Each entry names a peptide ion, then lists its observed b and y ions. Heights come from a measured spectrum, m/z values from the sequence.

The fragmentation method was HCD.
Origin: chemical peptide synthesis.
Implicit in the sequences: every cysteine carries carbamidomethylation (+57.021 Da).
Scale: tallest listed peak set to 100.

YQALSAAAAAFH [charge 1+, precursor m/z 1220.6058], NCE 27
156.077 30 y1
292.129 9 b2
303.145 34 y2
363.166 29 b3
374.182 49 y3
445.219 85 y4
476.250 10 b4
516.257 85 y5
587.294 61 y6
634.320 23 b6
658.331 36 y7
705.357 36 b7
745.363 50 y8
776.394 54 b8
847.431 86 b9
858.447 19 y9
918.468 100 b10
929.484 31 y10
1065.536 65 b11

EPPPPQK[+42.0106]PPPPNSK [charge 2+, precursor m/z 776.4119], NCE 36
147.113 3 y1
227.103 10 b2
234.145 8 y2
324.155 8 b3
348.188 2 y3
445.241 17 y4
542.293 44 y5
566.311 13 y10^2
614.838 44 y11^2
639.346 32 y6
663.364 25 y12^2
711.891 4 y13^2
736.399 100 y7
816.425 2 b7
906.504 8 y8
1034.563 1 y9
1131.616 21 y10
1228.668 22 y11
1325.721 13 y12

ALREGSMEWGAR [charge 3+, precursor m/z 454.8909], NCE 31
175.119 21 y1
185.128 2 b2
245.132 3 y4^2
246.156 6 y2
303.178 71 y3
341.230 6 b3
470.272 3 b4
489.257 100 y4
527.294 6 b5
530.748 2 b9^2
589.772 8 y10^2
614.326 47 b6
618.299 44 y5
646.314 4 y11^2
745.366 34 b7
749.340 6 y6
874.409 33 b8

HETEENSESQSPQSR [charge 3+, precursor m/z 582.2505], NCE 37
175.119 13 y1
244.135 22 y4^2
249.103 9 b4^2
262.151 15 y2
267.109 46 b2
287.651 2 y5^2
368.156 9 b3
370.646 1 b6^2
390.210 12 y3
414.162 10 b7^2
487.262 97 y4
497.199 30 b4
522.199 1 b9^2
574.294 100 y5
626.242 40 b5
702.353 34 y6
740.285 36 b6
789.385 89 y7
827.317 21 b7
918.428 13 y8
956.359 10 b8
1005.460 6 y9
1043.391 2 b9

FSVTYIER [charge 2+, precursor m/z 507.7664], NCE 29
175.119 9 y1
235.108 30 b2
304.162 5 y2
390.716 2 y6^2
417.246 13 y3
435.224 2 b4
580.309 41 y4
681.357 100 y5
780.425 67 y6
867.457 52 y7

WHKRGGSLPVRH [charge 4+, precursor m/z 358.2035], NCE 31
156.077 100 y1
254.653 41 y4^2
311.195 2 y5^2
312.178 36 y2
324.146 12 b2
354.711 23 y6^2
369.556 33 y10^3
405.212 10 b7^2
411.246 43 y3
415.243 32 y11^3
425.579 2 b11^3
461.754 10 b8^2
508.299 79 y4
553.831 17 y10^2
708.415 5 y6

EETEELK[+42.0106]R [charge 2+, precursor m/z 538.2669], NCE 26
175.119 32 y1
259.092 32 b2
345.224 45 y2
358.701 3 y5^2
360.140 15 b3
409.224 37 y6^2
458.309 69 y3
473.746 2 y7^2
489.183 2 b4
587.351 100 y4
618.225 2 b5
716.394 50 y5
817.441 85 y6
946.484 3 y7

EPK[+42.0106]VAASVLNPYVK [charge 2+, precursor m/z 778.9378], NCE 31
147.113 6 y1
246.181 11 y2
397.208 22 b3
409.245 4 y3
469.271 1 b9^2
496.277 3 b4
506.297 94 y4
567.314 2 b5
620.340 38 y5
638.351 3 b6
665.890 1 y12^2
714.417 5 y13^2
733.424 23 y6
824.451 1 b8
832.493 13 y7
919.525 43 y8
990.562 57 y9
1051.578 2 b10
1061.599 100 y10
1160.667 28 y11
1330.773 6 y12

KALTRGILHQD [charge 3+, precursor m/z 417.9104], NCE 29
134.045 8 y1
200.139 2 b2
262.103 34 y2
370.742 2 b7^2
399.162 15 y3
427.285 7 b8^2
470.254 7 y8^2
495.814 59 b9^2
512.246 4 y4
526.796 38 y9^2
562.315 100 y10^2
682.352 2 y6
740.478 1 b7
853.562 6 b8